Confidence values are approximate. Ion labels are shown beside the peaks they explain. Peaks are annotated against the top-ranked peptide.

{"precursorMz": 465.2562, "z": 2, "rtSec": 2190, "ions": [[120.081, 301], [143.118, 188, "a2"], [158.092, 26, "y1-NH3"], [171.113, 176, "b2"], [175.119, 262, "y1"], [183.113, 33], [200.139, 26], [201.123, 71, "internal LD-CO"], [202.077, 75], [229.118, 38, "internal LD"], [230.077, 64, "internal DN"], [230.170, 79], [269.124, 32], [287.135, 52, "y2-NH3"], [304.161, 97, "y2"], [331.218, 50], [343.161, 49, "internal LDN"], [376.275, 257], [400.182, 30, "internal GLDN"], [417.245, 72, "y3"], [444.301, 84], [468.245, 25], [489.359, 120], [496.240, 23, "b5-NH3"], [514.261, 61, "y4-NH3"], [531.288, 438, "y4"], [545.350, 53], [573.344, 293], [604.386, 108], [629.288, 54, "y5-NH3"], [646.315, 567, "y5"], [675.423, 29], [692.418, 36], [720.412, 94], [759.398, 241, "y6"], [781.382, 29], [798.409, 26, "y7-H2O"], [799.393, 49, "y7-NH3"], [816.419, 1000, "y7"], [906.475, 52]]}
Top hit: LGLDNIER
Confidence: almost certain, 99%
Mods: none; Elemental formula: C39H68N12O14; Calculated monoisotopic mass: 928.4978 Da; Error: +0.1 ppm; Residues whose order the peaks leave open: none

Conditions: The sample material stems from Chryseobacterium sp. P567. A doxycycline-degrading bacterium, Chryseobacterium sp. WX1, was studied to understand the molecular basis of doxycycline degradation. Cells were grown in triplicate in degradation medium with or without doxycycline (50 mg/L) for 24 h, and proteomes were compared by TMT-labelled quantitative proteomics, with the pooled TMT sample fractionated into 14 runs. The sample: strain: WX1; material: cells; time: 24 h; medium: doxycycline degradation medium. Protease for the digest: trypsin. Which instrument and fragmentation? Orbitrap Exploris 480 and HCD.